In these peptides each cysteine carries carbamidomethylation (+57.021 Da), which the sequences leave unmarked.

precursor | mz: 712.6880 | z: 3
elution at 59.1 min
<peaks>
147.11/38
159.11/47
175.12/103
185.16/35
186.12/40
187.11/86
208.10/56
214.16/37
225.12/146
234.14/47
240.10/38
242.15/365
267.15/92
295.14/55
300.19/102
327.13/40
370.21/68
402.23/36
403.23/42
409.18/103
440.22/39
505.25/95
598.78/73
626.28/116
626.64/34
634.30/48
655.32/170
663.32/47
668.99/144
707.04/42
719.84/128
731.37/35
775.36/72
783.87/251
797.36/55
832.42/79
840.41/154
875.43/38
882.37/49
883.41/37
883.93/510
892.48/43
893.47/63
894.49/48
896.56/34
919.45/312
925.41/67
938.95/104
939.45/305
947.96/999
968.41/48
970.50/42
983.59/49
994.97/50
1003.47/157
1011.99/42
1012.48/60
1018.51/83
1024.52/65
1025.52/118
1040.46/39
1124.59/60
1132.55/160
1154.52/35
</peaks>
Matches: {"LQQSLQELRDQYEAQMR": 0.99}
Modified residues: none | Theoretical neutral mass: 2135.0430 Da | Bonds covered: 12 of 16 | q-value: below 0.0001 | Organism: Nasonia vitripennis | Neutral mass: 2135.042 Da | Stretches of unproven order: R9-Q11, A14-M16
Ions assigned:
  175.12 y1
  214.16 a2
  225.12 b2-NH3
  242.15 b2
  370.21 b3
  440.22 b4-NH3
  505.25 y4
  598.78 y9++
  634.30 y5
  655.32 y10++
  719.84 y11++
  775.36 y12-NH3++
  783.87 y12++
  797.36 y6
  840.41 y13++
  883.93 y14++
  938.95 y15-H2O++
  939.45 y15-NH3++
  947.96 y15++
  1003.47 y16-NH3++
  1011.99 y16++
  1012.48 y16++ 13C

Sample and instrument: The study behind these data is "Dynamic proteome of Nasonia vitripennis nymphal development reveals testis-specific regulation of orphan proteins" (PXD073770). Species of origin: Nasonia vitripennis. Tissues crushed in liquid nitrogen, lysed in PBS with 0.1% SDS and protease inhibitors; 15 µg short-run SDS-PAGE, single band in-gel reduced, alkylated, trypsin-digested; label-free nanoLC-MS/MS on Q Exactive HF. Digestion was done with trypsin. For these measurements the instrument was Q Exactive HF.